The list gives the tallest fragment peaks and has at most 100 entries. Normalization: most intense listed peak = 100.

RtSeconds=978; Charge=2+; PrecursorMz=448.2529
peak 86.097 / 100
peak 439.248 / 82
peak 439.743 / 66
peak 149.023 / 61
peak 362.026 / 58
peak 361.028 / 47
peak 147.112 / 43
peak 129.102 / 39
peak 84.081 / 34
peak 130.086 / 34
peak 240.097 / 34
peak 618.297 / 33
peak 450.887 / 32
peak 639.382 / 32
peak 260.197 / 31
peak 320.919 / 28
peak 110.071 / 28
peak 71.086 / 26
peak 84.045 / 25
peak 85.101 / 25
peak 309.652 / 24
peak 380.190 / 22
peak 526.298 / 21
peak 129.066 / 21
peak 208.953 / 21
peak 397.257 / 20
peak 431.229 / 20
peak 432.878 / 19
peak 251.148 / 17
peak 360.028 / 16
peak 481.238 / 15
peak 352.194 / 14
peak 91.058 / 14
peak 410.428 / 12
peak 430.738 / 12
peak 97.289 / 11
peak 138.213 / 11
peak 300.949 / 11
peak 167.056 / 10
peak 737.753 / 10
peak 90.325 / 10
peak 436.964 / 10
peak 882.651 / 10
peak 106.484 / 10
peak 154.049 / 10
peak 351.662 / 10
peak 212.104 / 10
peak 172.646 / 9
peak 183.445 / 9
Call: QQIEHIK, probability 0.99
Molecular formula: C39H66N12O12; Error: -1.2 ppm; Share of listed intensity explained: 56%; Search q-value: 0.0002; Organism: Bacillus atrophaeus
Peak annotations: 86.097 imm. L/I, 439.248 precursor-H2O^2+, 439.743 precursor-NH3^2+, 147.112 y1, 129.102 y1-H2O, 84.081 imm. K-NH3, 130.086 y1-NH3, 240.097 b2-NH3, 618.297 b5-H2O, 639.382 y5, 260.197 y2, 110.071 imm. H, 84.045 imm. E-H2O, 309.652 b5-H2O^2+, 380.190 IEH internal, 526.298 y4, 397.257 y3, 251.148 HI internal, 481.238 b4-H2O, 352.194 b3-H2O

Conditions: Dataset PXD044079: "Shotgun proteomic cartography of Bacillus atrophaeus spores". In terms of species, the sample is from Bacillus atrophaeus ATCC 9372. Sample details: strain: ATCC 9372; material: spores; extract: SDS-PAGE single band, trypsin digest. The enzyme used for digestion was trypsin. The instrument in this experiment was Q Exactive HF.